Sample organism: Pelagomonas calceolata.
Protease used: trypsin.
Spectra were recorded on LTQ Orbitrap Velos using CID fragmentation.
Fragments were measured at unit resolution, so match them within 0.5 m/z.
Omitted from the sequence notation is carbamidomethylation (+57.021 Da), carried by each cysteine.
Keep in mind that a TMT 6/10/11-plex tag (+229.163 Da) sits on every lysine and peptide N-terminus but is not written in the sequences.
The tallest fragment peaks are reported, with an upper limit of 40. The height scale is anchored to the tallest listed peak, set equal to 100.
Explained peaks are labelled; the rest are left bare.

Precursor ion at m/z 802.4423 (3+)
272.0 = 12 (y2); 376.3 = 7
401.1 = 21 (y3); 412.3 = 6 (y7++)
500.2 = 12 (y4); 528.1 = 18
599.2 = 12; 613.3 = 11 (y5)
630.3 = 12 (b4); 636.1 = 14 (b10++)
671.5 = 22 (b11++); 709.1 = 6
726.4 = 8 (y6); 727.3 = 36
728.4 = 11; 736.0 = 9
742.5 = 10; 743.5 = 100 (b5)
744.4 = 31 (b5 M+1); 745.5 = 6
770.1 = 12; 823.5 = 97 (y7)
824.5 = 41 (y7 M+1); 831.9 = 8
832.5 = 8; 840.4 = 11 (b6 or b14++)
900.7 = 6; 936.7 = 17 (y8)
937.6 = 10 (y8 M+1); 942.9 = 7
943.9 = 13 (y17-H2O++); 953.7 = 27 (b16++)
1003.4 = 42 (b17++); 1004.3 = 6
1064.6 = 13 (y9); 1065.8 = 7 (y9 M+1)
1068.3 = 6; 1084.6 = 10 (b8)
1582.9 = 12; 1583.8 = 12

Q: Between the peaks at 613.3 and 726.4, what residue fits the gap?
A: Taking the difference yields 113.1, in agreement with leucine or isoleucine (L/I), residue mass 113.1.

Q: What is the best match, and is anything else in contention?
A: SALEIPDEGEAQLPIIVEPR
Reliability: high, 99%

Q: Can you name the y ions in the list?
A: y2, y3, y4, y5, y6, y7, y8 and y9.

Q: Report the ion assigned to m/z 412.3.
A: That's y7++ at m/z 412.3, in other words the last 7 residues (PIIVEPR), charge 2+.

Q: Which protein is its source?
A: PKD/REJ-like domain-containing protein (PECAL_6P10530, A0A8J2T2H5), residues 62 to 81.

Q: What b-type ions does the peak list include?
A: b4, b5, b8, b10, b11, b16 and b17.